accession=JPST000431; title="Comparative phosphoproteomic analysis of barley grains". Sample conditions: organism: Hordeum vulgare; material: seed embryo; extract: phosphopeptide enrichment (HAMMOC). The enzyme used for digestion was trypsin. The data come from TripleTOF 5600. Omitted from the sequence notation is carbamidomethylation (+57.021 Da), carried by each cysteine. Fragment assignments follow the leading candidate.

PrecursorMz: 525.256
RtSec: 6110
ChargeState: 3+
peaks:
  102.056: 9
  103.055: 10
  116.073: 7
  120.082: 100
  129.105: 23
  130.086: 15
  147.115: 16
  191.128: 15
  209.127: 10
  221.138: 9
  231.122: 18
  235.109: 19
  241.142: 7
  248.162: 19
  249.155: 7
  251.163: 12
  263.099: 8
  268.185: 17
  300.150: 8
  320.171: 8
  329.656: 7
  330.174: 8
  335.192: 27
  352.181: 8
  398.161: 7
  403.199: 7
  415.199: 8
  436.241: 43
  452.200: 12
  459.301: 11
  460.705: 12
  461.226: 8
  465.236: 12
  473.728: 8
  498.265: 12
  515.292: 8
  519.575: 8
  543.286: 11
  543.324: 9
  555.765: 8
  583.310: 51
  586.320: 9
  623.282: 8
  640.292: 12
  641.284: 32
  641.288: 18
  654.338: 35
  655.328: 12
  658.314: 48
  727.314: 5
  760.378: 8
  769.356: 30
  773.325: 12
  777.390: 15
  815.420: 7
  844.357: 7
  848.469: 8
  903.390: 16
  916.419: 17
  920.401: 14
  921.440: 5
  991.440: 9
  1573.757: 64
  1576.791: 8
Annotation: 147.115 (y1) | 248.162 (y2) | 335.192 (y3) | 436.241 (y4) | 583.310 (y5) | 654.338 (y6) | 543.286 (b4) | 658.314 (b5) | 329.656 (b5(2+)) | 403.199 (b6(2+)) | 920.401 (b7) | 460.705 (b7(2+)) | 991.440 (b8) | 130.086 (y1-NH3) | 116.073 (y2-NH3(2+)) | 641.288 (b5-NH3) | 903.390 (b7-NH3) | 452.200 (b7-NH3(2+)) | 515.292 (a4) | 519.575 (prec-NH3(3+)) | 102.056 (immonium E) | 120.082 (immonium F)
Possible peptides:
1) KREEDFDAFTSTK, probability 0.99
Mods: none
Monoisotopic mass: 1572.7420 Da
Intensity explained: 49%
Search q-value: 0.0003
Neutral mass: 1572.746 Da
Residues the ladder does not order: K1-E4